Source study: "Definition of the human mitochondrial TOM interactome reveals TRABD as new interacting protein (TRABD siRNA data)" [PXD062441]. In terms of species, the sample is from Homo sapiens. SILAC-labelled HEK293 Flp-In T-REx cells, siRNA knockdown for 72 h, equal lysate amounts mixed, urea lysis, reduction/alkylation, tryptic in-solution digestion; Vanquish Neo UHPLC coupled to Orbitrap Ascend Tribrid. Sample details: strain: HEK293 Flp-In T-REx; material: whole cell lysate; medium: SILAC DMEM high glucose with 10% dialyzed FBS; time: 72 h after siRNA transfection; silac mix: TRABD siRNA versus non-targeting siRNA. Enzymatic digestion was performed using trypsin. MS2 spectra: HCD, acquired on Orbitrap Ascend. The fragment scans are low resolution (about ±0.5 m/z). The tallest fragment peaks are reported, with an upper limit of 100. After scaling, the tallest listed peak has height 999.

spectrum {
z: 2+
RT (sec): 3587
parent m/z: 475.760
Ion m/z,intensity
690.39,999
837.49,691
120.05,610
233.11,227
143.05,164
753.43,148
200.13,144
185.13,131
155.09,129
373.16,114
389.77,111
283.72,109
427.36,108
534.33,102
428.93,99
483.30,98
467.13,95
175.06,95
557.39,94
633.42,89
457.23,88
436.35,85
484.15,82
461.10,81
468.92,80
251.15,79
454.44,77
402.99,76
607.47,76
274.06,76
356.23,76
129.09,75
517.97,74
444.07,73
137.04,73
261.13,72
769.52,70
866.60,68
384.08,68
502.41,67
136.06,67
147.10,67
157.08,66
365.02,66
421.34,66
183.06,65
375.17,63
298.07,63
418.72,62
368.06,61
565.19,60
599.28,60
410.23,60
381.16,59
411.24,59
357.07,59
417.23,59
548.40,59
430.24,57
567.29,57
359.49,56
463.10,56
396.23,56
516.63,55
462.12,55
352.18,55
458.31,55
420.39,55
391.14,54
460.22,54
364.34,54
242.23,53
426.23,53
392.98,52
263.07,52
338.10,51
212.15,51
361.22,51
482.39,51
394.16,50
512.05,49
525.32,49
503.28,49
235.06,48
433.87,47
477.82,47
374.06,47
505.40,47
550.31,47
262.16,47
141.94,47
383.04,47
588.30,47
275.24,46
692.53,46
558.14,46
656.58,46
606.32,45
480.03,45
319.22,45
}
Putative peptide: IFGGFLMR[+10.0083]
How sure: 0.98
Elemental formula: C39[13C]6H69N7[15N]4O9S
Calculated mass: 949.5083 Da
Explained intensity: 32%
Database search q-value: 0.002
Source protein: Acyl-coenzyme A thioesterase 9, mitochondrial (ACOT9, Q9Y305)
Residues: 310-317
Taxon: Homo sapiens
Neutral mass: 949.505 Da
Order not fixed by the main ion series: F5-M7
Peaks accounted for:
120.05  imm F
185.13  y1
233.11  a2
261.13  b2
375.17  b4
633.42  y5
690.39  y6
837.49  y7